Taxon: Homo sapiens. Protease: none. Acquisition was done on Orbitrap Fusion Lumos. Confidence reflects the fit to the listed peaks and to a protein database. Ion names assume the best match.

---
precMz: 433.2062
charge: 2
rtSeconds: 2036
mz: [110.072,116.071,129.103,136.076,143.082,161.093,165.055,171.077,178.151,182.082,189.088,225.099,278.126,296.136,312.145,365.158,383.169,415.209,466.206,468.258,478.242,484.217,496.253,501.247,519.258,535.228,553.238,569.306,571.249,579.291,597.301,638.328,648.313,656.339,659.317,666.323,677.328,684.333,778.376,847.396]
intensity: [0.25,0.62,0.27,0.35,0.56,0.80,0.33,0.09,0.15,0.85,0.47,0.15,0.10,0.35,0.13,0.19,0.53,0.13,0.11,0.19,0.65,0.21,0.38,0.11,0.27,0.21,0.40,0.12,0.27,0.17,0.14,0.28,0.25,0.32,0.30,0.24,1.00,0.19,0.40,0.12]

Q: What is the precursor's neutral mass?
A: 864.398 Da [(m/z − 1.00728) × 2].

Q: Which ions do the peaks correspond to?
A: imm H = 110.072; imm Y = 136.076; a2 = 161.093; b2-18 = 171.077; y1 = 182.082; b2 = 189.088; int. HS = 225.099; int. GTH-18 = 278.126; int. GTH = 296.136; int. GTHS = 383.169; b5-18 = 466.206; b5 = 484.217; y4-18 = 501.247; y4 = 519.258; b6-18 = 553.238; b6 = 571.249; a7 = 656.339; y6-18 = 659.317; b7-18 = 666.323; y6 = 677.328; b7 = 684.333; y7 = 778.376

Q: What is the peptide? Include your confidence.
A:
  STGTHSLY, probability 99%